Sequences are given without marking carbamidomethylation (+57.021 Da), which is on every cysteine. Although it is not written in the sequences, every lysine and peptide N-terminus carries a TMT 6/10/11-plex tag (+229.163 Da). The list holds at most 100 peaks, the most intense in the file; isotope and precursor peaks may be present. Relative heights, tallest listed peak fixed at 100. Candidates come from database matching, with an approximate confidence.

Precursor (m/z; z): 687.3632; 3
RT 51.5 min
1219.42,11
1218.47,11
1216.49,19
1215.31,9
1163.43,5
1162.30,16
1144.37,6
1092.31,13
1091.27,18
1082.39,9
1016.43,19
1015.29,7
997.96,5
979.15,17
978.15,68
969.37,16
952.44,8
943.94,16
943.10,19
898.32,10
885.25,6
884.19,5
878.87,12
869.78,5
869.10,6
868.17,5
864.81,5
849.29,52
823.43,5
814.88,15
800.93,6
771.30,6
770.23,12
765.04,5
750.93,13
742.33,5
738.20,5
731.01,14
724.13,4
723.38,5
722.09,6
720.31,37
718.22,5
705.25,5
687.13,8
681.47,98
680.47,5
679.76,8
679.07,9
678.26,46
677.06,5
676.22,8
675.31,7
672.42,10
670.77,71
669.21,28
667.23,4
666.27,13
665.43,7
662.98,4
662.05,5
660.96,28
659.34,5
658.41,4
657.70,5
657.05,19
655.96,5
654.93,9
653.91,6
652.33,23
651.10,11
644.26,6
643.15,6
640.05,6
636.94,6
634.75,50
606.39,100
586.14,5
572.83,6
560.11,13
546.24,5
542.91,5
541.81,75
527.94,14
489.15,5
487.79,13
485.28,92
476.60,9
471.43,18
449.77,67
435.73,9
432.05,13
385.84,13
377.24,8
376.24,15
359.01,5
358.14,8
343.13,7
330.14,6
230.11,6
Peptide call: RASLLQAIEECQQER
Reliability: 99%
Runners-up: -
PTMs: only the fixed ones
Calculated monoisotopic mass: 2059.0683 Da
Precursor mass error: -0.3 ppm
Intensity explained: 56%
Bonds covered: 10 of 14
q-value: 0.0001
Taxon: Mus musculus
Neutral mass: 2059.068 Da
Order taken from the database: R1-L4, E14-R15
Peaks accounted for: 358.14 (a1) | 385.84 (b5++ or b1) | 432.05 (y3) | 449.77 (b6++) | 485.28 (b7++) | 541.81 (b8++) | 546.24 (y8++) | 560.11 (y4) | 606.39 (b9++) | 657.05 (b4) | 670.77 (b10++) | 681.47 (precursor-H2O+++) | 720.31 (y5) | 750.93 (b11++) | 770.23 (b5) | 771.30 (b5 isotope) | 814.88 (b12++) | 849.29 (y6) | 878.87 (b13++) | 898.32 (b6) | 969.37 (b7) | 978.15 (y7) | 979.15 (y7 isotope) | 1082.39 (b8) | 1091.27 (y8) | 1092.31 (y8 isotope) | 1162.30 (y9) | 1163.43 (y9 isotope)

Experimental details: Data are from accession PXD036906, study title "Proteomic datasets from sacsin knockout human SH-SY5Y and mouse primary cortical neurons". The sample was sourced from Mus musculus. Peptides were generated by digestion with trypsin. The spectra were recorded with CID fragmentation. Fragment masses are of low resolution, good to about 0.5 m/z.